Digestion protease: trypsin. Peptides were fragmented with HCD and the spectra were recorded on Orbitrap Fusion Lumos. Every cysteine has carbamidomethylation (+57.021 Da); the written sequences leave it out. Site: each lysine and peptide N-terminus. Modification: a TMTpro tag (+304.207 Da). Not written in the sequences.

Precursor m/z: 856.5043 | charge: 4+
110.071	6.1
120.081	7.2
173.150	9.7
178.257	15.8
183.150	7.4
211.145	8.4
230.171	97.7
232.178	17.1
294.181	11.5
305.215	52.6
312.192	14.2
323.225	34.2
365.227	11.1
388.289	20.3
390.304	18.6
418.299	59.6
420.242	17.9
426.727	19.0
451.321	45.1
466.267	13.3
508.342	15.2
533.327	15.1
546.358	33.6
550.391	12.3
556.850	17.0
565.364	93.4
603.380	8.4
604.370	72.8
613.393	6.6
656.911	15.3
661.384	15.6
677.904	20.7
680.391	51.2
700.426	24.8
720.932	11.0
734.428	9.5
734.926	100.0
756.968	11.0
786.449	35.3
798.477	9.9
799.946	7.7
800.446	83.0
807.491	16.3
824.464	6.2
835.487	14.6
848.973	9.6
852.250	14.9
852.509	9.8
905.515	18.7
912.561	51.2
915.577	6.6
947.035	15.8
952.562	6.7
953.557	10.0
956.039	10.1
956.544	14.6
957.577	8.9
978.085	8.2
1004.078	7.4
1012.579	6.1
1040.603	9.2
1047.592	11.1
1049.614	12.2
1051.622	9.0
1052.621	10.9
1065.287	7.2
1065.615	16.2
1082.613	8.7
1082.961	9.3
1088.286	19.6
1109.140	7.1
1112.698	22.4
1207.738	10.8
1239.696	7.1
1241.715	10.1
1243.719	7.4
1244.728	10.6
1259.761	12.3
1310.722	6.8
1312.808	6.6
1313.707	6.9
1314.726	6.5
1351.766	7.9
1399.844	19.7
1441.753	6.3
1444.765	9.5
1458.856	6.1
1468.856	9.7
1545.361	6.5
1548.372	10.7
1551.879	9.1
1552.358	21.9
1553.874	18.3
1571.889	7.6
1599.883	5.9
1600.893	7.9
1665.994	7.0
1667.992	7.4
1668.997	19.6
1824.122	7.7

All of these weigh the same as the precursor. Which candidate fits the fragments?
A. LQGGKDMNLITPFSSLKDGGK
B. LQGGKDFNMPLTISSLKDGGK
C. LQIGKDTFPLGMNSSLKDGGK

(B)

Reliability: 0.99
Ions assigned: 120.081: imm(F), 183.150: int PL-CO, 211.145: int PL, 294.181: int PLT-H2O, 305.215: tag ion, 312.192: int PLT, 390.304: a1, 418.299: b1, 451.321: y1, 508.342: y2, 546.358: b2, 556.850: y5^2+, 565.364: y3, 603.380: b3, 604.370: b6^2+, 613.393: y6^2+, 656.911: y7^2+, 677.904: b7^2+, 680.391: y4, 700.426: y8^2+, 734.926: b8^2+, 756.968: y9^2+, 800.446: b9^2+, 807.491: y10^2+, 848.973: b10^2+, 852.250: p-NH3^4+, 905.515: b11^2+, 912.561: y12^2+, 947.035: b12-H2O^2+, 953.557: b18^3+, 956.039: b12^2+, 956.544: b12^2+ 13C, 978.085: y13^2+, 1012.579: b13^2+, 1047.592: b14-NH3^2+, 1112.698: y5, 1207.738: b6, 1312.808: y7, 1399.844: y8, 1468.856: b8, 1571.889: a9, 1599.883: b9, 1600.893: b9 13C, 1824.122: y12